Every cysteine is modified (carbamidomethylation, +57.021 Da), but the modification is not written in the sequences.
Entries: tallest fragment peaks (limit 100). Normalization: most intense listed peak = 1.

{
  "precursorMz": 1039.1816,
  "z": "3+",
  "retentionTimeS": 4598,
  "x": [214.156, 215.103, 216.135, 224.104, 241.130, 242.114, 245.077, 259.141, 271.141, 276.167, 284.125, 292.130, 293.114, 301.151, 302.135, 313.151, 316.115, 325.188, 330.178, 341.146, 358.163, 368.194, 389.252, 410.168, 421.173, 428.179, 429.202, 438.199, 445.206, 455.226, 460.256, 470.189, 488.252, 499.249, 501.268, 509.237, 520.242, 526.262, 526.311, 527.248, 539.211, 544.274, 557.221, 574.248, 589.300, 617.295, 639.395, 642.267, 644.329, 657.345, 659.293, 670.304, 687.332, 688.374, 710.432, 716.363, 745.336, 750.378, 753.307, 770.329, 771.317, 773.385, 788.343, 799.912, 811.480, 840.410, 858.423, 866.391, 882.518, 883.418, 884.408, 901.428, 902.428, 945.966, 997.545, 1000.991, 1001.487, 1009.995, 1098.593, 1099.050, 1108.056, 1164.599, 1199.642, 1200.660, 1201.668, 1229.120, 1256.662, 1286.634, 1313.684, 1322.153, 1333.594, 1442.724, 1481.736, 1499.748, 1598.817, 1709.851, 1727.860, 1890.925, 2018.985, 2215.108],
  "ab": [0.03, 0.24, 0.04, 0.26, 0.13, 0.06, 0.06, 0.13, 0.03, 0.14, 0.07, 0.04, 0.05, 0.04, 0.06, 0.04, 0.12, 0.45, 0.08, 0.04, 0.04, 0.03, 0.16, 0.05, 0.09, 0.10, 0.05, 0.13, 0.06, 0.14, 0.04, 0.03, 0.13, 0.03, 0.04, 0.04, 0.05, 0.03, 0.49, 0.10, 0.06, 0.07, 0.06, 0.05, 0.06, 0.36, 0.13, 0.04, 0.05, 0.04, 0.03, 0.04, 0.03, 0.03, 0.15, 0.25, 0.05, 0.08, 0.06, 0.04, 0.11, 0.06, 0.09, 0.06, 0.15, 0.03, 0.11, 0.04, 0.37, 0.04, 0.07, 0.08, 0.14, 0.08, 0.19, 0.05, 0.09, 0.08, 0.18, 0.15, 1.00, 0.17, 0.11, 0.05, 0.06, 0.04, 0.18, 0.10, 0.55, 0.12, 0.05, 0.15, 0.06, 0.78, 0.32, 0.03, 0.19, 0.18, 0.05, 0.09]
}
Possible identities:
* DVSK[Carbamyl]ADEIPVQYEVGEGGTTDATAIHLTR (confidence 90%)
Mods: carbamylation on K4; Precursor mass error: +4.0 ppm; Share of listed intensity explained: 81%; Cleavages seen: 25 of 28; Observed mass: 3114.523 Da
What each peak is:
m/z 1108.056: y21++
m/z 1499.748: y15+
m/z 1313.684: y13+
m/z 526.311: y4+
m/z 325.188: internal PVQ
m/z 882.518: y8+
m/z 617.295: internal PVQYE
m/z 1598.817: y16+
m/z 716.363: internal PVQYEV
m/z 215.103: b2+
m/z 1727.860: y17+
m/z 997.545: y9+
m/z 1098.593: y10+
m/z 1256.662: y12+
m/z 1890.925: y18+
m/z 1164.599: y22++
m/z 389.252: y3+
m/z 1099.050: y21-H2O++
m/z 1442.724: y14+
m/z 811.480: y7+
m/z 710.432: y6+
m/z 455.226: b4-H2O+
m/z 276.167: y2+
m/z 639.395: y5+
m/z 259.141: y2-NH3+
m/z 488.252: internal PVQY
m/z 316.115: internal ADE
m/z 1322.153: y25++
m/z 1199.642: y11+
m/z 771.317: b7-NH3+
m/z 527.248: b5-NH3+
m/z 1286.634: y24++
m/z 2215.108: y21+
m/z 1001.487: y19-NH3++
m/z 788.343: b7+
m/z 421.173: internal QYE
m/z 1009.995: y19++
m/z 901.428: b8+
m/z 330.178: internal SK[Carbamyl]A
m/z 750.378: y15++
m/z 945.966: y18++
m/z 544.274: b5+
m/z 884.408: b8-NH3+
m/z 284.125: b3-H2O+
m/z 245.077: internal DE
m/z 302.135: b3+
m/z 445.206: internal SK[Carbamyl]AD
m/z 1481.736: y15-H2O+
m/z 799.912: y16++
m/z 1000.991: y19-H2O++
m/z 429.202: internal ADEI
m/z 293.114: internal YE
m/z 2018.985: y19+
m/z 520.242: internal VQYE
m/z 657.345: y13++
m/z 883.418: b8-H2O+
m/z 358.163: internal DEI
m/z 1229.120: y23++
m/z 292.130: internal QY
m/z 770.329: b7-H2O+
m/z 1709.851: y17-H2O+
m/z 526.262: b5-H2O+

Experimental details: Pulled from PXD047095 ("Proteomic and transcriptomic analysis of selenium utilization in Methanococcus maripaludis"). Species sampled: Methanococcus maripaludis. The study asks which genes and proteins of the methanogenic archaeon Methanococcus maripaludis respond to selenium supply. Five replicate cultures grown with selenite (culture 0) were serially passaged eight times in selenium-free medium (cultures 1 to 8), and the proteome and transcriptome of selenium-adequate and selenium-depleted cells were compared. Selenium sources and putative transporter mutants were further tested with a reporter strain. Sample conditions: strain: JJ (DSM 2067); genome: CP026606; material: cells; medium: McSe medium. Protein digestion was performed with trypsin. Fragmentation by HCD; spectra measured on Q Exactive.